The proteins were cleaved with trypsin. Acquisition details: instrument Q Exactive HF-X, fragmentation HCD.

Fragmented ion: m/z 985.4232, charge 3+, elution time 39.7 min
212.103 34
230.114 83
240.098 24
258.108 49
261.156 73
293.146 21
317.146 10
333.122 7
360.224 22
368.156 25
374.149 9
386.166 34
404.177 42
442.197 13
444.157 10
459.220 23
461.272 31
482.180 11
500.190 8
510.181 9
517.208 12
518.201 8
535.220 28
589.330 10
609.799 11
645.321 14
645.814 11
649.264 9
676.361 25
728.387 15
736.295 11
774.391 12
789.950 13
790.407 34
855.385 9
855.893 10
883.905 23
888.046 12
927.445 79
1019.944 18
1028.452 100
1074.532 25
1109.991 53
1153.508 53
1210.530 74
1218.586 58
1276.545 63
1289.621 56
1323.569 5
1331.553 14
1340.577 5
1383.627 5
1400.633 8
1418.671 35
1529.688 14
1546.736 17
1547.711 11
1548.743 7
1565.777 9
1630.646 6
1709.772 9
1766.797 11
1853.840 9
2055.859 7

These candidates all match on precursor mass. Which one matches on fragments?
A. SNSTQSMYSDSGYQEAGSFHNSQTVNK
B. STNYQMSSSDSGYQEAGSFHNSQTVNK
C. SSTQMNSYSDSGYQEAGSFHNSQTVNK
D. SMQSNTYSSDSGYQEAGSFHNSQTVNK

Result: C, SSTQMNSYSDSGYQEAGSFHNSQTVNK.

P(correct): 99%
Ion assignments: 212.103 [int. TQ-H2O]; 230.114 [int. TQ]; 258.108 [b3-H2O]; 261.156 [y2]; 317.146 [int. STQ]; 333.122 [int. MNS]; 360.224 [y3]; 374.149 [int. QMN]; 386.166 [b4-H2O]; 404.177 [b4]; 461.272 [y4]; 517.208 [b5-H2O]; 518.201 [b5-NH3]; 535.220 [b5]; 589.330 [y5]; 609.799 [y11²⁺]; 645.321 [y12²⁺]; 649.264 [b6]; 676.361 [y6]; 736.295 [b7]; 790.407 [y7]; 855.385 [y15²⁺]; 855.893 [y15²⁺ M+1]; 883.905 [y16²⁺]; 1019.944 [y19-NH3²⁺]; 1028.452 [y19²⁺]; 1074.532 [y9]; 1109.991 [y20²⁺]; 1153.508 [y21²⁺]; 1210.530 [y22²⁺]; 1218.586 [y11]; 1289.621 [y12]; 1331.553 [y24-NH3²⁺]; 1400.633 [y13-H2O]; 1418.671 [y13]; 1529.688 [y14-NH3]; 1546.736 [y14]; 1709.772 [y15]; 1766.797 [y16]; 1853.840 [y17]